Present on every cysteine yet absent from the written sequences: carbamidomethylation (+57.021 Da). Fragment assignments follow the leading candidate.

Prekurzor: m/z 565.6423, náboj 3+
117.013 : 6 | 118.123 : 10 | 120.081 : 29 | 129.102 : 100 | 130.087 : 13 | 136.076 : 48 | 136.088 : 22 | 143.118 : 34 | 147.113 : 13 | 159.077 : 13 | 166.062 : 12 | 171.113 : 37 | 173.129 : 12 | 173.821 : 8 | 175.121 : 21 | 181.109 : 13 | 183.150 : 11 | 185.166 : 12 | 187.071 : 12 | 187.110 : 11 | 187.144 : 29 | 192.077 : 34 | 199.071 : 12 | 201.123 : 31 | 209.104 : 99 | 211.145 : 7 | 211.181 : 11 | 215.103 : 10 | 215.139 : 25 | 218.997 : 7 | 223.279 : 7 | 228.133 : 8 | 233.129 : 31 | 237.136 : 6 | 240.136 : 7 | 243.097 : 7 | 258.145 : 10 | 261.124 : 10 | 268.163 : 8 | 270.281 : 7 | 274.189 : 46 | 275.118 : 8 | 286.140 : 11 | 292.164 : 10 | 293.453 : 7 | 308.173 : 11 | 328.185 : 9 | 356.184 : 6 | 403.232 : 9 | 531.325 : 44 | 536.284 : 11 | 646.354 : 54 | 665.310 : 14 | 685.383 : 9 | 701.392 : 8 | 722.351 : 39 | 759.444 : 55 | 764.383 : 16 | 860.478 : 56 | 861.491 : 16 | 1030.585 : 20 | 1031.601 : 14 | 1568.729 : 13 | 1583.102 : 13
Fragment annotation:
m/z 175.121: y1
m/z 274.189: y2
m/z 403.232: y3
m/z 531.325: y4
m/z 646.354: y5
m/z 759.444: y6
m/z 860.478: y7
m/z 1030.585: y9
m/z 209.104: b2
m/z 308.173: b3
m/z 536.284: b5
m/z 722.351: b7
m/z 685.383: y12-H2O 2+
m/z 181.109: a2
m/z 328.185: int. VDL
Best candidate: AHVDLEGLTLDKEVR
P(correct): 99%
Modifications: none
Chemical formula: C73H123N21O25
Matched intensity: 38%
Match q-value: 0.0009
From protein: Argininosuccinate synthase (ARG1, P22768)
Neutral mass: 1693.905 Da

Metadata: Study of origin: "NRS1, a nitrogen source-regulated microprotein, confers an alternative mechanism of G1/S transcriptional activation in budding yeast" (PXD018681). Species of origin: Saccharomyces cerevisiae. The study characterizes NRS1 (YLR053c), a nitrogen-regulated microprotein that activates G1/S transcription in budding yeast. Anti-MYC immunoprecipitation followed by mass spectrometry compared an endogenously tagged Nrs1-13MYC strain with an untagged control strain to identify Nrs1 interaction partners. Digestion: trypsin. The instrument was Q Exactive HF.